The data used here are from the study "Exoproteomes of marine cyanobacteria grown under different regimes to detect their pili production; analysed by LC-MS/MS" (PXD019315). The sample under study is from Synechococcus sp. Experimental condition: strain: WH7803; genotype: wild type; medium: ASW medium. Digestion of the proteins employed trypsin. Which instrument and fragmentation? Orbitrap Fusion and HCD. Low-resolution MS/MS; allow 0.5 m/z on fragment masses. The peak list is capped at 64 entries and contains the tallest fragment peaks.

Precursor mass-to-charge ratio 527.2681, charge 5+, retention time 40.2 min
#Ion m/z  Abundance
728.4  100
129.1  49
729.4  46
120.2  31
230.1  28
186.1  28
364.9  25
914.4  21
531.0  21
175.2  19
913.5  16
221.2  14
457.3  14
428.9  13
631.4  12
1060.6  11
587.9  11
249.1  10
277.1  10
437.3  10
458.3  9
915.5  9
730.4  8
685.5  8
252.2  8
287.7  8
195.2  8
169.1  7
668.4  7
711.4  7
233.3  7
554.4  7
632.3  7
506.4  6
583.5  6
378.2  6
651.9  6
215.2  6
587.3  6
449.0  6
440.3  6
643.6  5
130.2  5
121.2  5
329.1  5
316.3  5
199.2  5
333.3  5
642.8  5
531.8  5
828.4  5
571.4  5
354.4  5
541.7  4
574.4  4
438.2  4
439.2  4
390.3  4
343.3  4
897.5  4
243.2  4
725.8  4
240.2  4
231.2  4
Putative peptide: TQVEKVDNPATFELFGKPGHFDR - confident
Modifications: none; Molecular formula: C119H178N32O36; Precursor mass error: -1.5 ppm; Explained intensity: 60%; Backbone bonds with an ion: 14 of 22; Precursor neutral mass: 2631.304 Da; Residues the ladder does not order: T1-Q2, E4-V6, D7-N8, A10-F12, E13-L14, F21-D22
Fragment matches:
  175.2 y1
  437.3 y3
  574.4 y4
  287.7 y4 2+
  631.4 y5
  316.3 y5 2+
  728.4 y6
  364.9 y6 2+
  428.9 y7 2+
  913.5 y8
  457.3 y8 2+
  1060.6 y9
  531.0 y9 2+
  651.9 y11 2+
  230.1 b2
  329.1 b3
  685.5 b6
  343.3 b6 2+
  914.4 b8
  506.4 b9 2+
  711.4 y6-NH3
  440.3 b4-H2O
  668.4 b6-NH3
  897.5 b8-NH3
  120.2 imm F
  729.4 y6 M+1
  915.5 b8 M+1